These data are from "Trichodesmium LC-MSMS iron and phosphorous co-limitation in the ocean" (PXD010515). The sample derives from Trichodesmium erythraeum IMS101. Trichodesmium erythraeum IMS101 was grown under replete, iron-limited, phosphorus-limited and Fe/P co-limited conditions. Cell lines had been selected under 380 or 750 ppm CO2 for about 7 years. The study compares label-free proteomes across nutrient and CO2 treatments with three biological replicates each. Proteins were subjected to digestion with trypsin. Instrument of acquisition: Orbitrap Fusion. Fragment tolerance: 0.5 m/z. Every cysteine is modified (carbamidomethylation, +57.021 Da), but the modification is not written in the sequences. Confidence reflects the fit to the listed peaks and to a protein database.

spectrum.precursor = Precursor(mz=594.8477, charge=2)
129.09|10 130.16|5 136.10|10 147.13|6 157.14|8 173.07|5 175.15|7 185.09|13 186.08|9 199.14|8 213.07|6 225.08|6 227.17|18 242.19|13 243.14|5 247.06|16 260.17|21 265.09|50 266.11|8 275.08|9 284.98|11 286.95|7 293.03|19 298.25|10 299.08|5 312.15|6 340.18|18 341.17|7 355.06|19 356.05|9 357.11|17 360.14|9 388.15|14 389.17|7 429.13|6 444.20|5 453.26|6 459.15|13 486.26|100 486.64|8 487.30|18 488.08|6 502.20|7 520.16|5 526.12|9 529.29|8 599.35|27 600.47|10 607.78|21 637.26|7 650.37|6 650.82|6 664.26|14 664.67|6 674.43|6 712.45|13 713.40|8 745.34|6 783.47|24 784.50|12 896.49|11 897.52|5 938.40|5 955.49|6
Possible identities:
1. EYLALIPEIK	99%
Mods: none | Precursor mass error: +0.6 ppm | Bonds covered: 7 of 9 | Source protein: Sulfatase-modifying factor enzyme-like domain-containing protein (Tery_2415, Q112E2) | Taxon: Trichodesmium erythraeum | Precursor neutral mass: 1187.681 Da
What each peak is: 486.26 y4, 265.09 a2, 599.35 y5, 783.47 y7, 260.17 y2, 293.03 b2, 388.15 b3-H2O, 712.45 y6, 459.15 b4-H2O, 242.19 y2-H2O, 784.50 y7 M+1, 896.49 y8, 600.47 y5 M+1, 129.09 y1-H2O, 136.10 Y immonium, 275.08 b2-H2O, 713.40 y6 M+1, 147.13 y1, 897.52 y8 M+1